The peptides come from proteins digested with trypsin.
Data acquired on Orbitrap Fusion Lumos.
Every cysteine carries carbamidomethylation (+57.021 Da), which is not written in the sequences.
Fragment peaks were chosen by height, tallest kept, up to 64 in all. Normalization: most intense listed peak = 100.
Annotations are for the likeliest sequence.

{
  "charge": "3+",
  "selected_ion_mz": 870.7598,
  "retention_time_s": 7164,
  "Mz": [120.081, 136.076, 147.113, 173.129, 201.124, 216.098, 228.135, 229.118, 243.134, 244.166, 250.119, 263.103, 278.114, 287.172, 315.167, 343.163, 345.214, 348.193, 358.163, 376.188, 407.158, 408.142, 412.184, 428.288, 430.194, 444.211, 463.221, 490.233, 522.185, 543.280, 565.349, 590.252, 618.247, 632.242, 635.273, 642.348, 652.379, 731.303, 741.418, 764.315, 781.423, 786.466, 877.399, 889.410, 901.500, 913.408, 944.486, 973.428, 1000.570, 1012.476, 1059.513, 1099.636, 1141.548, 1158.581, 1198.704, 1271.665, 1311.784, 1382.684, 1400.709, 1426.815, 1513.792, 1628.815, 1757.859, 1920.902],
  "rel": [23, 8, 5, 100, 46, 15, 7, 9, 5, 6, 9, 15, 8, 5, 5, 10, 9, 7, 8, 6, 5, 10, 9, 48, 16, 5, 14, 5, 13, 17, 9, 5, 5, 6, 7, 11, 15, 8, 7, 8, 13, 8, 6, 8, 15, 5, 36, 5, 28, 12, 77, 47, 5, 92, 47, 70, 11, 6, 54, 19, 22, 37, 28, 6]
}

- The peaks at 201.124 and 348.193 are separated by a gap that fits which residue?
  The difference is 147.069, which corresponds to phenylalanine (F), residue mass 147.068.

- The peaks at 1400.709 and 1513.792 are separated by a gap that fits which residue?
  A residue mass of 113.084, that of leucine or isoleucine (L/I), matches the observed gap of 113.083.

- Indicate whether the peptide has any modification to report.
  No reportable modification.

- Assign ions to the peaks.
  m/z 120.08: immonium F
m/z 136.08: immonium Y
m/z 147.11: y1
m/z 173.13: a2
m/z 201.12: b2
m/z 228.14: IN internal
m/z 229.12: DI internal
m/z 243.13: LE internal
m/z 250.12: NY-CO internal
m/z 263.10: FD internal
m/z 278.11: NY internal
m/z 343.16: DIN internal
m/z 348.19: b3
m/z 358.16: EDL internal
m/z 376.19: IFD internal
m/z 407.16: NYE internal
m/z 408.14: YED internal
m/z 428.29: y4
m/z 463.22: b4
m/z 490.23: FDIN internal
m/z 522.19: NYED internal
m/z 565.35: y5
m/z 652.38: y6
m/z 781.42: y7
m/z 944.49: y8
m/z 1059.51: y9
m/z 1141.55: y10-NH3
m/z 1158.58: y10
m/z 1271.67: y11
m/z 1400.71: y12
m/z 1513.79: y13
m/z 1628.82: y14
m/z 1757.86: y15

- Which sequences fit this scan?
  SIFDINYEDLEIVDYESHPAIK
Estimated probability: 0.99
Apparently also in the isolation window: SGAVDIVVVDSVAALTPK, charge 2, m/z 870.99; its peaks: b3 216.10, y2 244.17, b4 315.17, y3 345.21, b5 430.19, b6 543.28, b7 642.35, b8 741.42, y9 901.50, y10 1000.57, y11 1099.64, y12 1198.70, y13 1311.78, y14 1426.82